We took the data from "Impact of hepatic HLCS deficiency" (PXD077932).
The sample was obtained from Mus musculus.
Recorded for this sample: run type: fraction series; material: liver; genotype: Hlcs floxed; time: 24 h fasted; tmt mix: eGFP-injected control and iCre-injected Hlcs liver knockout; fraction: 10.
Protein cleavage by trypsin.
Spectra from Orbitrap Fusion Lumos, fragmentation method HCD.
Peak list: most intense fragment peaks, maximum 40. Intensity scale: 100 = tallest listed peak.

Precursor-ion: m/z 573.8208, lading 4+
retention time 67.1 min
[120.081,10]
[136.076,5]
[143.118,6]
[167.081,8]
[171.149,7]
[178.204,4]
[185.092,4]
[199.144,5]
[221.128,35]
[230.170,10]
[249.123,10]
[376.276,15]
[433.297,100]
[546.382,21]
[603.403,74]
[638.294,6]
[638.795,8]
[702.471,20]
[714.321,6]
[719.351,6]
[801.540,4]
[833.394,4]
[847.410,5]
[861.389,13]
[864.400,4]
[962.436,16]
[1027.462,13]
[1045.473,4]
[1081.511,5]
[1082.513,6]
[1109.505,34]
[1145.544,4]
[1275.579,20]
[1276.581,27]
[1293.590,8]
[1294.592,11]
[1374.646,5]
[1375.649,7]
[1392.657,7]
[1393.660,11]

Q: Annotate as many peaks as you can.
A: y1 at 376.276; y2 at 433.297; y3 at 546.382; y4 at 603.403; y5 at 702.471; y6 at 801.540; b2 at 249.123; b6 at 719.351; b7 at 847.410; b8 at 962.436; b9 at 1109.505; b11 at 1293.590; b12 at 1392.657; b11-H2O at 1275.579; b11-H2O²⁺ at 638.294; b12-H2O at 1374.646; a2 at 221.128; a9 at 1081.511; int. PS-H2O at 167.081; int. VV-CO at 171.149; int. PS at 185.092; int. VV at 199.144; Imm-F at 120.081; Imm-Y at 136.076; intact tag at 230.170; b11-H2O²⁺+i at 638.795; a9+i at 1082.513; b11-H2O+i at 1276.581; b11+i at 1294.592; b12-H2O+i at 1375.649; b12+i at 1393.660

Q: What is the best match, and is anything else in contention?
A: TFYGLHQDFPSVVVVGLGK(tmt) [99%]

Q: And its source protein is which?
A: Cytosol aminopeptidase (Lap3, Q9CPY7), residues 85 to 103.

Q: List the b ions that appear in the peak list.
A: b2, b6, b7, b8, b9, b11 and b12.